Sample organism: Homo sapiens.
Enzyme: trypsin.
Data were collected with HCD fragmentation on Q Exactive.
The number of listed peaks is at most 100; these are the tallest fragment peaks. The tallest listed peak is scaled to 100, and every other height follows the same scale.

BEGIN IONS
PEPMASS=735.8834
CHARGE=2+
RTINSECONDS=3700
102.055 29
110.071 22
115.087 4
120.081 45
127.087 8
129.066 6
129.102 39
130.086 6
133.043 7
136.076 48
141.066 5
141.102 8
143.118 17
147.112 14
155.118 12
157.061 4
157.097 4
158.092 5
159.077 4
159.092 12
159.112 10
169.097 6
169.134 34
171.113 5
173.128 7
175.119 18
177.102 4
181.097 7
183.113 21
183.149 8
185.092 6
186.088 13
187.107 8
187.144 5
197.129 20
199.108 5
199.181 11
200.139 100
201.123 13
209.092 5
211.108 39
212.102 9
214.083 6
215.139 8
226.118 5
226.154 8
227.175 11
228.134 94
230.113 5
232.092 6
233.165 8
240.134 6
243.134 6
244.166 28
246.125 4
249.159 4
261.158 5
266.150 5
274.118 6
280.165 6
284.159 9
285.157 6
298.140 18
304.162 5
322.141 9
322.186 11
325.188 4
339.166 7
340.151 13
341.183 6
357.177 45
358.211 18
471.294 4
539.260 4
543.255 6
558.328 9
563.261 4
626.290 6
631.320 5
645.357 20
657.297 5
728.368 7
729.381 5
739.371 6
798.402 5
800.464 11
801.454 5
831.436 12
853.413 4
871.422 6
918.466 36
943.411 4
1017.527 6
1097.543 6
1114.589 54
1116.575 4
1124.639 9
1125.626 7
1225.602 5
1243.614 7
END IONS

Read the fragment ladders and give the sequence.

Neutral precursor mass: 1469.752 Da, from m/z 735.8834 at charge 2+.

Here is the y series, read from the C-terminus and starting from water plus a proton (19.018):
y1 147.112: +128.094 = K
y2 244.166: +97.054 = P
y3 358.211: +114.045 = N
y4 471.294: +113.083 = L/I
y5 558.328: +87.034 = S
y6 645.357: +87.029 = S
y7 831.436: +186.079 = W
y8 918.466: +87.030 = S
y9 1017.527: +99.061 = V
y10 1114.589: +97.062 = P
Gap between the last y ion and the whole peptide (MH+): 356.17 = a stretch of undetermined residues

b series, reading in from the N-terminus, initial value a proton (1.007):
b2 228.134: +227.127 = perhaps A + R, or L/I + N, or Q + V (order unknown)
b3 357.177: +129.043 = E

Together the steps give [gap 227.127]EPVSWSSLNPK, with each open stretch written as its mass. L is written for L/I.

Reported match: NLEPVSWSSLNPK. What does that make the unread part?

NL weighs 227.127, for the gap of 227.127.
Whole peptide: calculated 1469.751 Da, measured 1469.752.

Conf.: 99%
Marked peaks: immonium E at 102.055 | y1-H2O at 129.102 | y1-NH3 at 130.086 | y1 at 147.112 | immonium W at 159.092 | int VS-CO at 159.112 | int VS-H2O at 169.097 | int PV-CO at 169.134 | int SL-CO at 173.128 | int SL-H2O at 183.113 | int VS at 187.107 | int PV at 197.129 | a2 at 200.139 | int SL at 201.123 | b2-NH3 at 211.108 | int NP at 212.102 | int LE-CO at 215.139 | y2-H2O at 226.154 | b2 at 228.134 | int LE at 243.134 | y2 at 244.166 | int SW-CO at 246.125 | int PVS-H2O at 266.150 | int SW at 274.118 | int PVS at 284.159 | int LNP at 325.188 | b3-H2O at 339.166 | b3-NH3 at 340.151 | y3-NH3 at 341.183 | b3 at 357.177 | y3 at 358.211 | y4 at 471.294 | y5 at 558.328 | y6 at 645.357 | y7 at 831.436 | y8 at 918.466 | y9 at 1017.527 | y10 at 1114.589